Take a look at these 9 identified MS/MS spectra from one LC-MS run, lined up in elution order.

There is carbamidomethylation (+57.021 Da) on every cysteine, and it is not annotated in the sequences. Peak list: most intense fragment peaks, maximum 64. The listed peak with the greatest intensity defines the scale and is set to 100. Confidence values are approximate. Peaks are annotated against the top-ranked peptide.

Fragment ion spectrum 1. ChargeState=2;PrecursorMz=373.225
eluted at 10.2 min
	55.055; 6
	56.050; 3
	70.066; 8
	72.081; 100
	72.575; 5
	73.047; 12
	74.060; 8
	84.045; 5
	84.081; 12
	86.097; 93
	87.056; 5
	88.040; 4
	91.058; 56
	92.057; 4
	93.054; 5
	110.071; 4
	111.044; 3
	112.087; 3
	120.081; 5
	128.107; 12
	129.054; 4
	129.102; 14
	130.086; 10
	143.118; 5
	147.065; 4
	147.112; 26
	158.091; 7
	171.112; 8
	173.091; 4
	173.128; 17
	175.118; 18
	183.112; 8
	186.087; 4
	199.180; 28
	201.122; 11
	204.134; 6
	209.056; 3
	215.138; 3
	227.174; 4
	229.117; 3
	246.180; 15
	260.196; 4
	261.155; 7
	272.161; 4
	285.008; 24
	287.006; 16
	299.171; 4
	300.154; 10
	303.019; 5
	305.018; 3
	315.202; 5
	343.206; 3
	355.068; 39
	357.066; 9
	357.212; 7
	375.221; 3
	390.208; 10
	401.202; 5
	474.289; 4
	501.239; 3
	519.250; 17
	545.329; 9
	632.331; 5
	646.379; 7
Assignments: y1 +K (147.11); y2 +V (246.18); y3 +E (375.22); y4 +V (474.29); y5 +A (545.33); y6 +T (646.38); b2 +VT (201.12); b3 +A (272.16); y1-H2O (129.10); y1-NH3 (130.09); y3-H2O (357.21); b2-H2O (183.11); a2 (173.13); int. AVE (300.15); int. TAVE (401.20); immonium V (72.08); immonium T (74.06); immonium E-H2O (84.05); immonium K-NH3 (84.08)
Putative peptide: VTAVEVK [99%]
Elemental formula: C33H60N8O11
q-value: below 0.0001
Protein: Protein QmcA (NITMOv2_0375, A0A0K2G754)
Neutral mass: 744.435 Da

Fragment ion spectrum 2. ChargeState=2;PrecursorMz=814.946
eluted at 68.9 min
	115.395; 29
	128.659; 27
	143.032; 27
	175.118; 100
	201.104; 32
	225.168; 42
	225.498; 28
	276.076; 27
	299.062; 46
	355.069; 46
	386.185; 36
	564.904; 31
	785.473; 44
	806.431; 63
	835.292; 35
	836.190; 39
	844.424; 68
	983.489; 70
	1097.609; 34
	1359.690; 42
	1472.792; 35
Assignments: y1 +R (175.12); y7 (785.47); y13 (1359.69); y14 +L (1472.79); b8 (844.42); y3-NH3 (386.19); prec-NH3^2+ (806.43)
Putative peptide: RLPASGFDVVALPMR [90%]
Elemental formula: C73H121N21O19S
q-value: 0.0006
Protein: Putative cyclase (NITMOv2_2228, A0A0K2GCQ4)
Neutral mass: 1627.877 Da

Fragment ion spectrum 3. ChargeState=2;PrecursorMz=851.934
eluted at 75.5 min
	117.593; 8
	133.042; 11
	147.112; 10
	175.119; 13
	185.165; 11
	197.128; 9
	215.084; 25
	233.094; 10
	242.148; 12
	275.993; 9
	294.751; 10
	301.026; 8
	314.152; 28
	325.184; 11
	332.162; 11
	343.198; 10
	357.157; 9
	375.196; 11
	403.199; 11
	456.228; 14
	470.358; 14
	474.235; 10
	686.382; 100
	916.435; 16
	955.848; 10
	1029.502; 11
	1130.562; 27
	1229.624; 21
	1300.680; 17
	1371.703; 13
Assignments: y1 +R (175.12); y3 +AE (375.20); y6 +PLT (686.38); y8 +DD (916.44); y10 +TL (1130.56); y11 +V (1229.62); y13 +AA (1371.70); b2 +MT (233.09); b3 +V (332.16); b4 +A (403.20); b5 +A (474.24); b2-H2O (215.08); b3-H2O (314.15); b5-H2O (456.23); int. VAA (242.15); int. TVAA (343.20)
Putative peptide: MTVAAVTLDDPLTAER [99%]
Elemental formula: C72H123N19O26S
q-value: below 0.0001
Protein: Pyruvate decarboxylase (cfp, A0A0K2GF34)
Neutral mass: 1701.853 Da

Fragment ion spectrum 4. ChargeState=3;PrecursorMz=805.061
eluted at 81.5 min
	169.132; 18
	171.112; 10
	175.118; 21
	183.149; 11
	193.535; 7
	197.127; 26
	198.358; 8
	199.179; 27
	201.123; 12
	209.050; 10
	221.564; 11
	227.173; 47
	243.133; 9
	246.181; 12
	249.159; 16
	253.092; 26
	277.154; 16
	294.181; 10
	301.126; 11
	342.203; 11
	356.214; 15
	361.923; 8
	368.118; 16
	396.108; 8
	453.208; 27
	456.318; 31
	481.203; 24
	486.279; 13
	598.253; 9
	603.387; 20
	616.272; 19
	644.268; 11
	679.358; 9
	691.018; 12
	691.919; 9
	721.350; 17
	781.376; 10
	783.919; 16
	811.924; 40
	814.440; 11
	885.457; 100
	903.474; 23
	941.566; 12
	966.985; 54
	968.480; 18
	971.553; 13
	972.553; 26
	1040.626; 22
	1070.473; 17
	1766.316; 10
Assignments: y1 +R (175.12); y9 (903.47); y15^2+ (811.92); y16^2+ +F (885.46); y17^2+ +Y (966.99); b4 (481.20); b5 +Y (644.27); a2 (201.12); a4 (453.21); a5 (616.27); int. DDH (368.12)
Putative peptide: LDDHYFGYMVLRPTGMATIGR [90%]
Elemental formula: C108H165N29O30S2
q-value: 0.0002
Protein: Uncharacterized protein (NITMOv2_4842, A0A0K2GJS9)
Neutral mass: 2412.161 Da

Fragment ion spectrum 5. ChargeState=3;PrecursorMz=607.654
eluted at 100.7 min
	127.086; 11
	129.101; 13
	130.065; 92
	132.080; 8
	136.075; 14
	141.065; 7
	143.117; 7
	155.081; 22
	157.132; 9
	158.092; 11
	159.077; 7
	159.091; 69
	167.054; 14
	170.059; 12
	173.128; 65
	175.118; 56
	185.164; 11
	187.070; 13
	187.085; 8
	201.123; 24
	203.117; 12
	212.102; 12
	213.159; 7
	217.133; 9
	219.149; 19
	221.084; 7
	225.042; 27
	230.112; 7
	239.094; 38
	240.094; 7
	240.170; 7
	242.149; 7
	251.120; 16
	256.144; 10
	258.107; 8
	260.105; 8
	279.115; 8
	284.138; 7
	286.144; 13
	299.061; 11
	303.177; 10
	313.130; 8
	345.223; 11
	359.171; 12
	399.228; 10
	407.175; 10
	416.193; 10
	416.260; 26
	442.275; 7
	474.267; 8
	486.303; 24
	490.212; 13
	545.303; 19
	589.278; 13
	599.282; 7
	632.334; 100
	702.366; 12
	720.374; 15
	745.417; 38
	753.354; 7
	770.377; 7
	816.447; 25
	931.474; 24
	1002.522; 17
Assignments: y1 +R (175.12); y2 +Q (303.18); y3 +L (416.26); y4 +E (545.30); y5 +S (632.33); y6 +L (745.42); y7 +A (816.45); y8 +D (931.47); y9 +A (1002.52); b2 +FM (279.12); b3 +Q (407.18); b6 +TVL (720.37); y1-NH3 (158.09); b4-H2O (490.21); b5-H2O (589.28); b6-H2O (702.37); a2 (251.12); int. ADA (258.11)
Putative peptide: FMQTVLVADALSELQR [99%]
Elemental formula: C80H133N21O25S
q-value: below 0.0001
Protein: Type 2 DNA topoisomerase 6 subunit A (top6A, A0A0K2GCU4)
Neutral mass: 1819.940 Da

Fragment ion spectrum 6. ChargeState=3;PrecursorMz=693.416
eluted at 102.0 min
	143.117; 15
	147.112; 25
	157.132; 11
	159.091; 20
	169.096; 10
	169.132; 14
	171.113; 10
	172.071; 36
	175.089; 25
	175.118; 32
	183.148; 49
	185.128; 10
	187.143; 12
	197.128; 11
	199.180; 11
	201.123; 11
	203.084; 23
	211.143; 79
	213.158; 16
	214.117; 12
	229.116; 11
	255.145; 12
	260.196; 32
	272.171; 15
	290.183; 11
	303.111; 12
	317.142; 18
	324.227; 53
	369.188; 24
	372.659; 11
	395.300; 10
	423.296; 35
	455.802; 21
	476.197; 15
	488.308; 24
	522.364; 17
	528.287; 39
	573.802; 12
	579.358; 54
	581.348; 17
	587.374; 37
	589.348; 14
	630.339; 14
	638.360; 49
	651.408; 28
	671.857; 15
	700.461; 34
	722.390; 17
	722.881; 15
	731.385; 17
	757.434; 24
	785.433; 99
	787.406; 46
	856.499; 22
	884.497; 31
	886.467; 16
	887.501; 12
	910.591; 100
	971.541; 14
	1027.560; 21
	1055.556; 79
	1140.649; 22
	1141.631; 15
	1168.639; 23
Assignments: y1 +K (147.11); y2 +L (260.20); y4 +VE (488.31); y5 +V (587.37); y6 +I (700.46); y8 +PL (910.59); y8^2+ (455.80); b3 +RPD (369.19); b5 +LV (581.35); b6 +G (638.36); b7 +F (785.43); b8 +V (884.50); b10 +NG (1055.56); b10^2+ (528.29); b11 +L (1168.64); a7 (757.43); a8 (856.50); a10 (1027.56); a11 (1140.65); int. LPL (324.23); int. PLIV (423.30); int. PLIVV (522.36); int. PLIVVE (651.41)
Putative peptide: RPDLVGFVNGLPLIVVELK [99%]
Elemental formula: C98H164N24O25
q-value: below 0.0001
Protein: Type I restriction enzyme endonuclease subunit (NITMOv2_1464, A0A0K2GA96)
Neutral mass: 2077.226 Da

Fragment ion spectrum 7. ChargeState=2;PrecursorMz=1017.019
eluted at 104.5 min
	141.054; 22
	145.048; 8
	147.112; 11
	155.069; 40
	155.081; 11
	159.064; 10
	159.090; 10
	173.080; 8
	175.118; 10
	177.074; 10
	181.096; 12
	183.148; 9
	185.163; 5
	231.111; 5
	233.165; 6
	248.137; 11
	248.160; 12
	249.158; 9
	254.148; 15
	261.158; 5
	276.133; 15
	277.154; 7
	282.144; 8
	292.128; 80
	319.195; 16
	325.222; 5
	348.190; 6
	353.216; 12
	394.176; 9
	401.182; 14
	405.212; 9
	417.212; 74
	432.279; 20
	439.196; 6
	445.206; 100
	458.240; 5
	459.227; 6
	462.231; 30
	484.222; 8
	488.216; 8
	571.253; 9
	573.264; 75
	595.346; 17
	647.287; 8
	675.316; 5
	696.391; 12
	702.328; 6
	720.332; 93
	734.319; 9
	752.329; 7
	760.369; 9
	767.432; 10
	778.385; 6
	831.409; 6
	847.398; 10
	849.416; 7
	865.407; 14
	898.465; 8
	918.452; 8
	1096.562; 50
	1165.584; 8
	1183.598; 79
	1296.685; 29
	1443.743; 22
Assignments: y1 +K (147.11); y2 +T (248.16); y3 +A (319.20); y4 +L (432.28); y5 +Y (595.35); y6 +T (696.39); y7 +A (767.43); y8 +M (898.47); y10 +PT (1096.56); y11 +S (1183.60); y12 +I (1296.69); y13 +F (1443.74); b4 (462.23); y11-H2O (1165.58); b3-NH3 (282.14); b4-NH3 (445.21); b5-NH3 (573.26); b6-NH3 (720.33); int. FI-CO (233.17); int. QF-CO (248.14); int. LY-CO (249.16); int. FI (261.16); int. QF (276.13); int. LY (277.15); int. YQ (292.13); int. FIS (348.19); int. PTMA (401.18); int. LYQ (405.21); int. YQF (439.20)
Putative peptide: QGLYQFISPTMATYLATK [99%]
Elemental formula: C94H145N21O27S
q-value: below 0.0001
Protein: PIN domain-containing protein (NITMOv2_3173, A0A0K2GG26)
Neutral mass: 2032.023 Da

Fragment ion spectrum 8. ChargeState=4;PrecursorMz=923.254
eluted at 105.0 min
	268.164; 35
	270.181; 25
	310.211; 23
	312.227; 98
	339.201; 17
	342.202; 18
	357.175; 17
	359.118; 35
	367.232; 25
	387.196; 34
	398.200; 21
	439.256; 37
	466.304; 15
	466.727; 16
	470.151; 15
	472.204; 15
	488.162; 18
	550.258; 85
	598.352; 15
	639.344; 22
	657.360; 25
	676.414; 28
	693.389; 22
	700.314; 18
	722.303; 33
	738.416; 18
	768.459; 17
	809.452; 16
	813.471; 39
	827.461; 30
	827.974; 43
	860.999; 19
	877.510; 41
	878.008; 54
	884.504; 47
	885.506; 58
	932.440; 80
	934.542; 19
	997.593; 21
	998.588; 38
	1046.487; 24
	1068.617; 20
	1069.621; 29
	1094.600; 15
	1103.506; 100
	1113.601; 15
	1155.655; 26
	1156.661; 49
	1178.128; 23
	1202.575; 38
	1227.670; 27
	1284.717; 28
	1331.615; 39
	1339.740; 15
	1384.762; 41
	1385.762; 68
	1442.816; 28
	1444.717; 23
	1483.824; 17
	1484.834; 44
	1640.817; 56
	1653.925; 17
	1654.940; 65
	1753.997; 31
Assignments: y3 +PDR (387.20); y4 +Y (550.26); y6 +GD (722.30); y8 +PL (932.44); y8^2+ (466.73); y9 +N (1046.49); y10 +G (1103.51); y11 +V (1202.58); y12 +E (1331.62); y13 +I (1444.72); y15 +PV (1640.82); b8 (657.36); b10 +VA (827.46); b15 (1339.74); b31^2+ (1484.83); b5-H2O (398.20); b8-H2O (639.34); b9-H2O (738.42); b10-H2O (809.45); b19-NH3^2+ (861.00); int. PLG (268.16); int. VAV (270.18); int. PVI (310.21); int. LQP (339.20); int. VIE (342.20); int. AVAD (357.18); int. PVIE (439.26)
Putative peptide: VSAGTVAAVAVADKVLALTALQPVIEVGNPLGDYPDR [90%]
Elemental formula: C165H273N43O52
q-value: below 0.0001
Neutral mass: 3688.987 Da

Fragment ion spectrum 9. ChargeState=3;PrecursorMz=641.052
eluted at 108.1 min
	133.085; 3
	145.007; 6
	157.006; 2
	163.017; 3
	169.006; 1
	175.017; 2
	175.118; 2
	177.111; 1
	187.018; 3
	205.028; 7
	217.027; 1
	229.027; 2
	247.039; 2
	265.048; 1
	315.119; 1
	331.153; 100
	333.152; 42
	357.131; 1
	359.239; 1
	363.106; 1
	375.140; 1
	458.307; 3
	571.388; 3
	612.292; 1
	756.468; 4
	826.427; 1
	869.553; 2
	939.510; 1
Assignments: y1 +R (175.12); y3 +AL (359.24); y4 +V (458.31); y5 +L (571.39); y7 +NA (756.47); y8 +L (869.55); b7 (612.29); b9 +LT (826.43); b10 +L (939.51)
Putative peptide: IGADPSALTLLLNALVALR [90%]
Elemental formula: C87H153N23O25
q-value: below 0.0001
Protein: Putative O-methyltransferase, family 2 (NITMOv2_3654, A0A0K2GGH7)
Neutral mass: 1920.134 Da

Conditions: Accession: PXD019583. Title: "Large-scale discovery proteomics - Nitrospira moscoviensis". Organism: Nitrospira moscoviensis. Recorded for this sample: run type: fraction series; strain: M-1; genome: NZ_CP011801.1; material: cells; medium: NOB mineral salts medium with nitrite; setting: membrane bioreactor, steady state; extract: soluble protein fraction, high pH reversed-phase fractionated; fraction: high pH fraction 8. The digest was prepared with trypsin. What were the spectra measured on? Q Exactive.